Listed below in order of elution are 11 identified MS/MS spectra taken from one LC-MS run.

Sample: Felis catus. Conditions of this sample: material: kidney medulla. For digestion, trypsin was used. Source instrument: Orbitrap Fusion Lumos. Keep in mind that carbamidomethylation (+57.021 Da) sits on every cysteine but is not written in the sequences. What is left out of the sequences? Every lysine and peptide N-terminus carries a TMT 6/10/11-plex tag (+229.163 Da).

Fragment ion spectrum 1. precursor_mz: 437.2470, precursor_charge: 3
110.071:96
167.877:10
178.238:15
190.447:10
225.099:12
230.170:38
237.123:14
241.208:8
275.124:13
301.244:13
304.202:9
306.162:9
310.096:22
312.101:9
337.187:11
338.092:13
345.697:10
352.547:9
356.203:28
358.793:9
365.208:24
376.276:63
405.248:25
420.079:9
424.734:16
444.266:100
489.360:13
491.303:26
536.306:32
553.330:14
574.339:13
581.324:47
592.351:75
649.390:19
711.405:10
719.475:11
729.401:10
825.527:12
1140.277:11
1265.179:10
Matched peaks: y1 at 376.28, y2 at 491.30, y3 at 592.35, y4++ at 365.21, b2 at 444.27, b3 at 581.32, y3-H2O at 574.34, y4-H2O at 711.41, y4-H2O++ at 356.20, y5-H2O++ at 424.73, a1 at 301.24, a3 at 553.33, int. HH at 275.12, imm H at 110.07, whole tag at 230.17
Leading candidate: VDHHTDK - high
Calculated mass: 1308.7192 Da | Backbone bonds with an ion: 5 of 6 | Source protein: Transglutaminase-like domain-containing protein (F13A1, A0ABI7ZQ87) | Position in protein: 63-69 | Precursor neutral mass: 1308.719 Da

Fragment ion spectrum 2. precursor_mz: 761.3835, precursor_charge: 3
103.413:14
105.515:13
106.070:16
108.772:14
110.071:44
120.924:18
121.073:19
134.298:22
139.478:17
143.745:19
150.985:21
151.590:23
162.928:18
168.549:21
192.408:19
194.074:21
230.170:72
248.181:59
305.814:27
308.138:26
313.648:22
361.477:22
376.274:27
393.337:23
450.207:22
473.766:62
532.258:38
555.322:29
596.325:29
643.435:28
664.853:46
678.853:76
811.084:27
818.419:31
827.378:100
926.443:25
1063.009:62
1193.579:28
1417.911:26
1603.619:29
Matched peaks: y1 at 376.27, y4 at 827.38, y5 at 926.44, y6++ at 532.26, b4++ at 473.77, b7++ at 678.85, imm H at 110.07, whole tag at 230.17
Leading candidate: DDKELCHVCCMK - fairly high
Calculated mass: 2281.1296 Da | Backbone bonds with an ion: 5 of 11 | Source protein: Disintegrin and metalloproteinase domain-containing protein 10 (ADAM10, A0ABI7YMQ8) | Position in protein: 589-600 | Precursor neutral mass: 2281.129 Da

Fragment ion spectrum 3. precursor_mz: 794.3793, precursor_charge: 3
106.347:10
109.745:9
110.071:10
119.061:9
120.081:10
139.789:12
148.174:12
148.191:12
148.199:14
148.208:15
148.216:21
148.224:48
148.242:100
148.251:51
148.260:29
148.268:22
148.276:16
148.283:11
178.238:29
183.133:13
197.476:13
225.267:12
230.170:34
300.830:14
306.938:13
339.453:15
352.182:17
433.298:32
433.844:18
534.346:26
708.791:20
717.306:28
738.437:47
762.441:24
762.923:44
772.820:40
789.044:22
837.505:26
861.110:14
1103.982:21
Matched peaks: y2 at 433.30, y3 at 534.35, y5 at 738.44, y6 at 837.51, b4++ at 352.18, b9++ at 708.79, b10++ at 772.82, imm F at 120.08, whole tag at 230.17
Leading candidate: SRDDYECTCQVGFTGK - fairly high
Calculated mass: 2380.1193 Da | Backbone bonds with an ion: 6 of 15 | Source protein: Notch receptor 2 (NOTCH2, A0ABI8AFC4) | Position in protein: 125-140 | Precursor neutral mass: 2380.116 Da

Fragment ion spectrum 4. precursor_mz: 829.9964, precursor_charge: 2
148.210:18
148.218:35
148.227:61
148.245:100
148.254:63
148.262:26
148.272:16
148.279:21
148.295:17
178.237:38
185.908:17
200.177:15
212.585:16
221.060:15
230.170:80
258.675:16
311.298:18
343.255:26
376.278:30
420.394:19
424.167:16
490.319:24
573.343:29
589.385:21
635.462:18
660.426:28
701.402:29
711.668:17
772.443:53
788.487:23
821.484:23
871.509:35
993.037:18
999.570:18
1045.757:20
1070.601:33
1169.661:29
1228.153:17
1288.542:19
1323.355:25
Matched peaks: y1 at 376.28, y2 at 490.32, y3 at 589.39, y4 at 660.43, y5 at 788.49, b1 at 343.26, b3 at 573.34, b4 at 701.40, b5 at 772.44, b6 at 871.51, b7 at 999.57, b8 at 1070.60, b9 at 1169.66, precursor-NH3++ at 821.48, whole tag at 230.17
Leading candidate: LTEQAVQAVNK - high
Calculated mass: 1657.9769 Da | Backbone bonds with an ion: 9 of 10 | Source protein: Serine/threonine-protein phosphatase CPPED1 (CPPED1, A0ABI7WIN5) | Position in protein: 67-77 | Precursor neutral mass: 1657.978 Da

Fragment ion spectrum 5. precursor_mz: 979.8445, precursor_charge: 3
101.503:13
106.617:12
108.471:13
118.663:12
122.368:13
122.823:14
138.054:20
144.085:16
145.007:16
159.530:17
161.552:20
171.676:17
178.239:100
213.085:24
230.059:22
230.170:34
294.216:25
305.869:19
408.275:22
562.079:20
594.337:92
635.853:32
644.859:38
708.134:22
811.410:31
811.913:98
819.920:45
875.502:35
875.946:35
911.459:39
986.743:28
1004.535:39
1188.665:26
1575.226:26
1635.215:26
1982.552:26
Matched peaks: y9 at 875.50, y10 at 1004.54, y12 at 1188.67, y17++ at 875.95, b1++ at 294.22, b3++ at 408.28, b6++ at 594.34, b7++ at 644.86, b10++ at 811.41, b7-H2O++ at 635.85, whole tag at 230.17
Leading candidate: KVEEQDTMSDQALEALSASLGTR - fairly high
Calculated mass: 2936.5167 Da | Backbone bonds with an ion: 8 of 22 | Source protein: Calpastatin (CAST, A0ABI7WUM1) | Position in protein: 364-386 | Precursor neutral mass: 2936.512 Da

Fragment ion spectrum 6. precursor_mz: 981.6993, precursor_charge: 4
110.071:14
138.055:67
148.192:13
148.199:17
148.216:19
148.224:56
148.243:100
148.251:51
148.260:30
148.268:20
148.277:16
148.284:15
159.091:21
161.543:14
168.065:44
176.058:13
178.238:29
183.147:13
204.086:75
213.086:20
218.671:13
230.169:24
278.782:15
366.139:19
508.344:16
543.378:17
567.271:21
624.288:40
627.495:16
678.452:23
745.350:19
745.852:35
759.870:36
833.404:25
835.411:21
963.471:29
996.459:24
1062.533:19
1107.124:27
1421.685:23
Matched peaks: y7 at 835.41, y8 at 963.47, y9 at 1062.53, y12 at 1421.69, y13++ at 759.87, b5 at 833.40, b6 at 996.46, b7++ at 567.27, b8++ at 624.29, b10++ at 745.35, imm H at 110.07, imm W at 159.09, whole tag at 230.17, b10++ M+1 at 745.85
Leading candidate: GGYYYYHNLETQEGGWEEPPDFVQNSMQLSR - fairly high
Calculated mass: 3922.7736 Da | Backbone bonds with an ion: 10 of 30 | Source protein: IQ motif containing GTPase activating protein 1 (IQGAP1, A0ABI7Y4J9) | Position in protein: 692-722 | Precursor neutral mass: 3922.768 Da

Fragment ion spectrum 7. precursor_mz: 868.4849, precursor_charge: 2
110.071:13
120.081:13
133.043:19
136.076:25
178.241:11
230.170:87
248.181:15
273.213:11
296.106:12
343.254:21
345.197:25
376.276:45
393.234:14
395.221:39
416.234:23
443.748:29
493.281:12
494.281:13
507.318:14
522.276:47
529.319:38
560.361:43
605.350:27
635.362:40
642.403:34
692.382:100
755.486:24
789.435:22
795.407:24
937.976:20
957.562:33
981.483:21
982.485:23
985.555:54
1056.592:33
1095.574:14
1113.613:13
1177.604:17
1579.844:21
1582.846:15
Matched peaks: y1 at 376.28, y2 at 507.32, y4 at 795.41, y5 at 981.48, b1 at 345.20, b2 at 416.23, b3 at 529.32, b4 at 642.40, b5 at 755.49, imm C(cam) at 133.04, whole tag at 230.17, y5 M+1 at 982.49
Leading candidate: DALLLWCQMK - high
Calculated mass: 1734.9567 Da | Backbone bonds with an ion: 8 of 9 | Precursor neutral mass: 1734.955 Da

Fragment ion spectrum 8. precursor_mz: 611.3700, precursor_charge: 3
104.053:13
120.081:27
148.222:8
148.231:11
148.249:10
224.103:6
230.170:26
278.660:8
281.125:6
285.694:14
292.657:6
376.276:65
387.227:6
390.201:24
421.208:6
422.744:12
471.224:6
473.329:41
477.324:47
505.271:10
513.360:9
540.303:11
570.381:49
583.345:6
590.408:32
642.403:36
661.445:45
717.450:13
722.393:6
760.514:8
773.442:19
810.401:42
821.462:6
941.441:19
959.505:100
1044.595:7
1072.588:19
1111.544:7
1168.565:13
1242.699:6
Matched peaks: y1 at 376.28, y2 at 477.32, y3 at 590.41, y4 at 661.45, y5 at 760.51, b3 at 513.36, b4 at 642.40, b5 at 773.44, b7 at 959.51, b8 at 1072.59, b10 at 1242.70, a8 at 1044.60, imm M at 104.05, whole tag at 230.17
Leading candidate: GIIEMADLVAITK - high
Calculated mass: 1831.0895 Da | Backbone bonds with an ion: 9 of 12 | Source protein: Metabolism of cobalamin associated A (MMAA, A0ABI7ZM88) | Position in protein: 337-349 | Precursor neutral mass: 1831.088 Da

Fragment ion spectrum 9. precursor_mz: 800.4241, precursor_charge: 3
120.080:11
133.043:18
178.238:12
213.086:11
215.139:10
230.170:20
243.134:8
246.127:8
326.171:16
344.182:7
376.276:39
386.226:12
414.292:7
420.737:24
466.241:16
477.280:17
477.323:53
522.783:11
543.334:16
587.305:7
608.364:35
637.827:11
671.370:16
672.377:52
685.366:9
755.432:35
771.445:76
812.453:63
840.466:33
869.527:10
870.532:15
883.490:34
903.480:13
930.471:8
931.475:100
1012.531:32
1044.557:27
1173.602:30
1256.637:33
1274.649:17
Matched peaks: y1 at 376.28, y2 at 477.32, y3 at 608.36, y4 at 755.43, y5 at 812.45, y6 at 883.49, y7 at 1012.53, b2 at 414.29, b3 at 543.33, b4 at 672.38, b5 at 771.45, b6 at 931.48, b7 at 1044.56, b8 at 1173.60, b9 at 1274.65, b9-H2O at 1256.64, a6 at 903.48, int. TI at 215.14, int. LE at 243.13, int. IET-H2O at 326.17, int. IET at 344.18, imm F at 120.08, imm C(cam) at 133.04, whole tag at 230.17
Leading candidate: ALEEVCIETIEAGFMTK - high
Calculated mass: 2398.2530 Da | Backbone bonds with an ion: 15 of 16 | Source protein: Isocitrate dehydrogenase [NADP] (IDH1, A0ABI7YFB6) | Position in protein: 369-385 | Precursor neutral mass: 2398.250 Da

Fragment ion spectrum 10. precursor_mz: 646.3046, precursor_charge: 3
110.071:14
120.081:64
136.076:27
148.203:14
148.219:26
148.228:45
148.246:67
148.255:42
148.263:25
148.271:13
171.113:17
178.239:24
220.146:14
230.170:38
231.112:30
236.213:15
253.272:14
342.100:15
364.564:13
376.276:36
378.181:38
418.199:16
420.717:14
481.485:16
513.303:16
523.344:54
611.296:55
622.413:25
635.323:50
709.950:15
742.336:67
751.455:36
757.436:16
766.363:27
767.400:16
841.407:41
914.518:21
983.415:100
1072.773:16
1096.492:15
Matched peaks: y5 at 611.30, y6 at 742.34, y7 at 841.41, b3 at 635.32, b4 at 766.36, b6 at 983.42, b7 at 1096.49, imm F at 120.08, whole tag at 230.17
Leading candidate: FEEMCGLVMGMFTR - fairly high
Calculated mass: 1935.8918 Da | Backbone bonds with an ion: 6 of 13 | Source protein: GH84 domain-containing protein (OGA, A0ABI7X6M0) | Position in protein: 614-627 | Precursor neutral mass: 1935.892 Da

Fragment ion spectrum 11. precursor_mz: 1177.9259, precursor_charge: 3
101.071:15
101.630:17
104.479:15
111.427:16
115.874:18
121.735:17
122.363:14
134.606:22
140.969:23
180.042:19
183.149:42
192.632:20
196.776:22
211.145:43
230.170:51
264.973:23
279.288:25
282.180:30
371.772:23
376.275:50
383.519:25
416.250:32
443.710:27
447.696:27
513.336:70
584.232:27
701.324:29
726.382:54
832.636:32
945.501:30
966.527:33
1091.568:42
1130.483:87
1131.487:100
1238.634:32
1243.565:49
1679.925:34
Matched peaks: y1 at 376.28, y2 at 513.34, y7 at 1091.57, y8 at 1238.63, y14++ at 945.50, b1 at 416.25, b3 at 726.38, b6 at 1130.48, b7 at 1243.57, int. LAP at 282.18, imm Q at 101.07, whole tag at 230.17, b6 M+1 at 1131.49
Leading candidate: WFYCEDLGTQLAPIIQEFFSSEQHK - fairly high
Calculated mass: 3530.7586 Da | Backbone bonds with an ion: 9 of 24 | Source protein: 3-hydroxyanthranilate 3,4-dioxygenase (HAAO, A0ABI7XLV2) | Position in protein: 131-155 | Precursor neutral mass: 3530.756 Da